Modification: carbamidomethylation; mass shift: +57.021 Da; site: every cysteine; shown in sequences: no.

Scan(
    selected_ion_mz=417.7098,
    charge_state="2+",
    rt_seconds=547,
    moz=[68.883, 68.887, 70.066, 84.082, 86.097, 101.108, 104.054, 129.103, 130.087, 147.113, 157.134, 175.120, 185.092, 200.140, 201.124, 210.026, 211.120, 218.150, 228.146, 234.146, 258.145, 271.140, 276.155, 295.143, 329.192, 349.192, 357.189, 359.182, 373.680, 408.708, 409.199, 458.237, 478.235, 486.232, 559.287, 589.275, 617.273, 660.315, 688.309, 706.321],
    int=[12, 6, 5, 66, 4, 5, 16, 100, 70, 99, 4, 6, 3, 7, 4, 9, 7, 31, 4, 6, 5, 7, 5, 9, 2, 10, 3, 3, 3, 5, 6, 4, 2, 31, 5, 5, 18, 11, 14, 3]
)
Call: AREEMAK (99%)
PTMs: none | Precursor error: -1.8 ppm | Bonds covered: 5 of 6 | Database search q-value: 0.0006 | Order taken from the database: A1-R2
Ions assigned: immonium K-NH3 at 84.08; immonium K at 101.11; immonium M at 104.05; y1-H2O+ at 129.10; y1-NH3+ at 130.09; y1+ at 147.11; y2-H2O+ at 200.14; y2-NH3+ at 201.12; b2-NH3+ at 211.12; y2+ at 218.15; b2+ at 228.15; a3+ at 329.19; y3+ at 349.19; b3+ at 357.19; y6-NH3++ at 373.68; prec-H2O++ at 408.71; prec-NH3++ at 409.20; a4+ at 458.24; y4+ at 478.24; b4+ at 486.23; a5+ at 589.28; b5+ at 617.27; a6+ at 660.32; b6+ at 688.31

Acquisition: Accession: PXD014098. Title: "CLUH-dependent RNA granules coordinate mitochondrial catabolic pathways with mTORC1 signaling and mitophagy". Organism of origin: Mus musculus. Conditions of this sample: material: primary hepatocytes; genotype: liver-specific Cluh knockout. The peptides come from proteins digested with trypsin. Spectra were recorded on Q Exactive using HCD fragmentation.